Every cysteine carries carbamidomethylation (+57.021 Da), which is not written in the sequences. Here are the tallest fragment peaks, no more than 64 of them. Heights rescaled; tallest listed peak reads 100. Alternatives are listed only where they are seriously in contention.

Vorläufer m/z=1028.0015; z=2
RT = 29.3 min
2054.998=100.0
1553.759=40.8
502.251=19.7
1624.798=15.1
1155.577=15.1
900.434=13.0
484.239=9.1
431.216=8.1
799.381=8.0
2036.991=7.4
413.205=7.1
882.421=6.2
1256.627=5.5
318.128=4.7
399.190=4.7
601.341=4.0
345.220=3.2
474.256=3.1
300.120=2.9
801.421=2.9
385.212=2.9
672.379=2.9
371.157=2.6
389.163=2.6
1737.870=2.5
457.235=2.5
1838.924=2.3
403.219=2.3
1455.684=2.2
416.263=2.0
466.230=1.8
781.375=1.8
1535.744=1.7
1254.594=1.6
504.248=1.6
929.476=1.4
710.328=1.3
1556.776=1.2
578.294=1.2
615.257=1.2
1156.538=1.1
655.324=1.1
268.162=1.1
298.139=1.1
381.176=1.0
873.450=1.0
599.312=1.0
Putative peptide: TDTIAPEATPEGAEAGQAGIR
Confidence: confident, 99%
Mods: none | Monoisotopic mass: 2053.9916 Da | Precursor mass error: -1.5 ppm | Intensity explained: 91% | Bonds covered: 13 of 20 | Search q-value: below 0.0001 | From protein: Protein-export protein SecB (secB, B8GW20) | Position in protein: 2-22 | Precursor neutral mass: 2053.988 Da
Peaks accounted for:
m/z 2054.998: p
m/z 1553.759: y(16)
m/z 502.251: b(5)
m/z 1624.798: y(17)
m/z 1155.577: y(12)
m/z 900.434: b(9)
m/z 484.239: b(5)-H2O
m/z 431.216: b(4)
m/z 799.381: b(8)
m/z 413.205: b(4)-H2O
m/z 882.421: b(9)-H2O
m/z 1256.627: y(13)
m/z 318.128: b(3)
m/z 399.190: int(PEAT)
m/z 601.341: y(6)
m/z 345.220: y(3)
m/z 474.256: a(5)
m/z 300.120: b(3)-H2O
m/z 801.421: y(8)
m/z 672.379: y(7)
m/z 1737.870: y(18)
m/z 1838.924: y(19)
m/z 403.219: a(4)
m/z 416.263: y(4)
m/z 781.375: b(8)-H2O
m/z 1535.744: y(16)-H2O
m/z 1254.594: b(13)
m/z 929.476: y(10)
m/z 710.328: b(7)-H2O
m/z 578.294: y(12)²⁺
m/z 655.324: y(14)-H2O²⁺
m/z 298.139: int(APE)
m/z 599.312: b(6)

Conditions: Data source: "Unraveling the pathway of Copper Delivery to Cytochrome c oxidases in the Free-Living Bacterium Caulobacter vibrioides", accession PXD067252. The analysed material came from Caulobacter vibrioides NA1000. Experimental condition: strain: NA1000; material: whole cells. Cleaved with trypsin. Which instrument? timsTOF Pro.